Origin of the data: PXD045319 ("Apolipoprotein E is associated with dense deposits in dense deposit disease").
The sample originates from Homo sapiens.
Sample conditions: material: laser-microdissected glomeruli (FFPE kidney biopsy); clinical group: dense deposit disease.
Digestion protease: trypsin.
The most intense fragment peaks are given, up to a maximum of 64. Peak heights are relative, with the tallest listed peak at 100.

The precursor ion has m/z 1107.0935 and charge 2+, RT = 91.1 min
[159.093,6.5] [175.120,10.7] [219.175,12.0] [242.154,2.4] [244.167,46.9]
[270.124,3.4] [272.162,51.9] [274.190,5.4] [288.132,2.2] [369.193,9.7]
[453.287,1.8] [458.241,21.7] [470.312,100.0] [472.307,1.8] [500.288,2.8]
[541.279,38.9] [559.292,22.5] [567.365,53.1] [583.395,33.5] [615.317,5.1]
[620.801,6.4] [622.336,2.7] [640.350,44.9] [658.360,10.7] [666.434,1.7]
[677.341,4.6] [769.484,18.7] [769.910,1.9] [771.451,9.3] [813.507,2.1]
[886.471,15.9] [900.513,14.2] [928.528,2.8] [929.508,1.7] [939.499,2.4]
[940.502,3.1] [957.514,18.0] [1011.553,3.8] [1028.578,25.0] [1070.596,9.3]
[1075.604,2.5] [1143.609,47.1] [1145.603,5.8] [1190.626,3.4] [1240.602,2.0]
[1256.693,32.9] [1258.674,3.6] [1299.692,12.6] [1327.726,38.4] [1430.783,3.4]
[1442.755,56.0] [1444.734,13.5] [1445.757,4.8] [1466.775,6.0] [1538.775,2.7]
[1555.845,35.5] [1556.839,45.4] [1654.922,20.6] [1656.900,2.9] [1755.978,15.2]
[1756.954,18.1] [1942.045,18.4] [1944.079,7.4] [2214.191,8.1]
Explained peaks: 159.093 -> W immonium | 175.120 -> y1 | 244.167 -> a2 | 272.162 -> b2 | 274.190 -> y2 | 453.287 -> y4-NH3 | 458.241 -> b3 | 470.312 -> y4 | 500.288 -> int. LWTV | 541.279 -> b4-H2O | 559.292 -> b4 | 583.395 -> y5 | 640.350 -> b5-H2O | 658.360 -> b5 | 769.484 -> y6 | 769.910 -> y13-NH3++ | 771.451 -> b6 | 886.471 -> b7 | 900.513 -> y7 | 939.499 -> b8-H2O | 957.514 -> b8 | 1011.553 -> y8-NH3 | 1028.578 -> y8 | 1070.596 -> b9 | 1143.609 -> y9 | 1256.693 -> y10 | 1327.726 -> y11 | 1442.755 -> y12 | 1444.734 -> b12 | 1555.845 -> y13 | 1556.839 -> y13 M+1 | 1654.922 -> y14 | 1755.978 -> y15 | 1942.045 -> y16
Interpretation: [Carbamidomethyl]-TLWTVLDAIDQMWLPVVR (55%)
Observed mass: 2212.172 Da